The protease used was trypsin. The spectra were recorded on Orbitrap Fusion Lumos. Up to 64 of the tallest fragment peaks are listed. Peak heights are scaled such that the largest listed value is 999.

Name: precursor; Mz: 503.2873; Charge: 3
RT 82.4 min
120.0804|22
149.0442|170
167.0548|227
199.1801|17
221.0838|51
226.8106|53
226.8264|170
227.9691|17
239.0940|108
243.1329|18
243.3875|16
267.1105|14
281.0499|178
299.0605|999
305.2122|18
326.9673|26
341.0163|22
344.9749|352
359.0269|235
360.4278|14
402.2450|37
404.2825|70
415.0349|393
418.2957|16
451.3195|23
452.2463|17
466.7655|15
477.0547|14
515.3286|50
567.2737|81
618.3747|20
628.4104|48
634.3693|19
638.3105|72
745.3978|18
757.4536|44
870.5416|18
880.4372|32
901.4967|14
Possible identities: {"(tmtpro)-M(ox)DALELLINR": 0.90}
Mods: a TMTpro tag on the N-terminus and oxidation on M1
Formula: C59[13C]7H115N15[15N]2O20S
Monoisotopic mass: 1506.8401 Da
Share of listed intensity explained: 11%
Bond coverage: 7 of 9
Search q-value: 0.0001
Measured neutral mass: 1506.840 Da
Order taken from the database: I8-R10
Marked peaks:
  567.2737 b2
  638.3105 b3
  515.3286 y4
  628.4104 y5
  757.4536 y6
  402.2450 y3
  880.4372 b5
  305.2122 whole tag
  870.5416 y7
  452.2463 b1